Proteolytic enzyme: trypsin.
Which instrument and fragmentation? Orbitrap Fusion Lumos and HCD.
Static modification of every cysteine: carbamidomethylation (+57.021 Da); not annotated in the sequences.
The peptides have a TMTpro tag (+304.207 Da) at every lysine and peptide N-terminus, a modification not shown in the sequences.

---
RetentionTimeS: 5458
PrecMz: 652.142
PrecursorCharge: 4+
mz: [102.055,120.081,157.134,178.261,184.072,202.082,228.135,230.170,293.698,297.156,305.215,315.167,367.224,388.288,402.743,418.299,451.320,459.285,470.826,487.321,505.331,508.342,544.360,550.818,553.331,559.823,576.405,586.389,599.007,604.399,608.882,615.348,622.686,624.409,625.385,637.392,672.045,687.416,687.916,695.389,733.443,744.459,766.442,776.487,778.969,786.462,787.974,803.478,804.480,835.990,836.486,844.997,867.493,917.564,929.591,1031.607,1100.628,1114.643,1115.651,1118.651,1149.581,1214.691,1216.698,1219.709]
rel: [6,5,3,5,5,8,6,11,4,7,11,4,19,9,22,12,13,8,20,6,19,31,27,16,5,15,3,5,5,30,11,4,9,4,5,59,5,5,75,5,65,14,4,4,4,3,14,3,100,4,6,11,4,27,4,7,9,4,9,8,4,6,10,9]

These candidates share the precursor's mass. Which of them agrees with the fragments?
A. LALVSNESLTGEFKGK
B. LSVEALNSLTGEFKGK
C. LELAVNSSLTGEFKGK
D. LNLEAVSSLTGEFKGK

Option: B; peptide: LSVEALNSLTGEFKGK. Counting the matched b and y ions gives 12 for A, 17 for B, 12 for C and 12 for D.

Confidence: 99%
Peak assignments:
y1: 451.320
y2: 508.342
y3++: 470.826
y4++: 544.360
y5++: 608.882
y6++: 637.392
y7++: 687.916
y8++: 744.459
y9++: 787.974
y10++: 844.997
b1: 418.299
b2: 505.331
b3: 604.399
b4: 733.443
b5: 804.480
b6: 917.564
b7: 1031.607
y9-H2O++: 778.969
y10-H2O++: 835.990
y10-NH3++: 836.486
b2-H2O: 487.321
b3-H2O: 586.389
b5-H2O: 786.462
b8-H2O: 1100.628
b9-NH3: 1214.691
a3: 576.405
a5: 776.487
internal NS-H2O: 184.072
internal NS: 202.082
internal LN: 228.135
internal LNS-H2O: 297.156
internal LNS: 315.167
internal GEFK: 766.442
immonium E: 102.055
immonium F: 120.081
cleaved tag: 305.215